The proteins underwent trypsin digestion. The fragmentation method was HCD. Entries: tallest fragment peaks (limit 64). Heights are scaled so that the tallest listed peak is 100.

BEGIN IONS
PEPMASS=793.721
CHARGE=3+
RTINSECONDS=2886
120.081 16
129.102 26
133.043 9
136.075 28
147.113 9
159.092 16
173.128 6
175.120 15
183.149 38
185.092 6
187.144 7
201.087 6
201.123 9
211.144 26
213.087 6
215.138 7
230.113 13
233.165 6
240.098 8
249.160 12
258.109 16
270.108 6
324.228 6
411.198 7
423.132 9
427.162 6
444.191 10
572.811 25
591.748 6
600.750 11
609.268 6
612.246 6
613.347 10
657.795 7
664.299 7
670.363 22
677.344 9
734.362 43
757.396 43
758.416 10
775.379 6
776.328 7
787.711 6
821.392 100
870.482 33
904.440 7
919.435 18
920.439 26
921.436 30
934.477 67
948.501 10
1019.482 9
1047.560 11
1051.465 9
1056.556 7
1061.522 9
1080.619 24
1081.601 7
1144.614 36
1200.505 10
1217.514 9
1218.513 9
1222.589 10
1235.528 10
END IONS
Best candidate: QEWQGM(ox)KETTPIISGGM(ox)NALR (confident)
Modified residues: oxidation on M6 and oxidation on M17
Elemental formula: C100H163N29O34S2
Share of listed intensity explained: 65%
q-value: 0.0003
Precursor neutral mass: 2378.141 Da
Matched peaks:
mz,ion
159.092,imm W
173.128,int(IS-CO)
175.120,y1
183.149,int(PI-CO)
201.123,int(IS)
211.144,int(PI)
230.113,a2
240.098,b2-H2O
258.109,b2
324.228,int(PII)
411.198,y8++
427.162,b3-NH3
444.191,b3
572.811,y11++
609.268,b10-H2O++
612.246,b5-NH3
657.795,b11-H2O++
670.363,y7-CH4SO
677.344,y6
734.362,y7
757.396,y8-CH4SO
787.711,p-H2O+++
821.392,y8
870.482,y9-CH4SO
934.477,y9
1047.560,y10
1061.522,y19++
1080.619,y11-CH4SO
1144.614,y11
1217.514,b10-H2O
1218.513,b10-NH3
1235.528,b10